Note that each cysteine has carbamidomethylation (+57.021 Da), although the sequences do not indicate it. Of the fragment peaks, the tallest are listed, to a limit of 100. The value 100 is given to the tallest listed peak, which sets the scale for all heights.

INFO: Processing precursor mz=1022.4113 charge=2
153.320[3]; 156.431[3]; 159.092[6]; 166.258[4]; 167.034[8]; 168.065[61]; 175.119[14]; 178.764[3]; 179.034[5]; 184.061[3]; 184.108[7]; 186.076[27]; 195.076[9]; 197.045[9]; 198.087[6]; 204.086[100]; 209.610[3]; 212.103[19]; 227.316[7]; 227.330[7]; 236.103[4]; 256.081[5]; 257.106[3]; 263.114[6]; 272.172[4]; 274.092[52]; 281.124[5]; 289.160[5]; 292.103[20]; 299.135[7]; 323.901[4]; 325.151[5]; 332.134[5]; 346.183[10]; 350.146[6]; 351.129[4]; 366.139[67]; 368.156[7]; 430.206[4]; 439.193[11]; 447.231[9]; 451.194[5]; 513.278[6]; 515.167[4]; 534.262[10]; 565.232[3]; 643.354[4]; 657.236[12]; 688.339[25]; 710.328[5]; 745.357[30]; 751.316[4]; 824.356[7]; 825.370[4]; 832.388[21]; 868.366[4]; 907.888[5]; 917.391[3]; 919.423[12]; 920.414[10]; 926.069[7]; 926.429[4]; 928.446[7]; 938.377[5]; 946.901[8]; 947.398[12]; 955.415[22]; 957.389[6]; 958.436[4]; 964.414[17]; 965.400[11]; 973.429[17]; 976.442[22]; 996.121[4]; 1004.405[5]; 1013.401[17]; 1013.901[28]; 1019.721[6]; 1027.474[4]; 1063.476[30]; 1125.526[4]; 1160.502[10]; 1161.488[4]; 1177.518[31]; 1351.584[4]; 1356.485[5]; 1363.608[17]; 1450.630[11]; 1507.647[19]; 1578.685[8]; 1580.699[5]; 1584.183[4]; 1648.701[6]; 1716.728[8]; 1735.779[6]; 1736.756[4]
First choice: NPSS[+79.9663]AGSWNSGSSGPGSTGNR
Assignment confidence: good
Molecular formula: C77H119N28O36P | Precursor error: +0.1 ppm | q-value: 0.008 | Measured neutral mass: 2042.808 Da | Order not shown by the fragments: N1-P2, P15-G16
Assignments:
mz,ion
175.119,y1
289.160,y2
346.183,y3
447.231,y4
534.262,y5
688.339,y7
745.357,y8
832.388,y9
919.423,y10
976.442,y11
1063.476,y12
1177.518,y13
1363.608,y14
1450.630,y15
1507.647,y16
1578.685,y17
212.103,b2
299.135,b3
1356.485,b14
430.206,y4-NH3
958.436,y11-H2O
1160.502,y13-NH3
824.356,y18-H3PO4²⁺
195.076,b2-NH3
281.124,b3-H2O
368.156,b4-H3PO4
439.193,b5-H3PO4
184.108,a2
973.429,prec-H3PO4²⁺
1013.401,prec-H2O²⁺
1013.901,prec-NH3²⁺
159.092,immonium W

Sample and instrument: Sample details: material: plasma. The proteins had been digested by trypsin. Fragmentation method: HCD.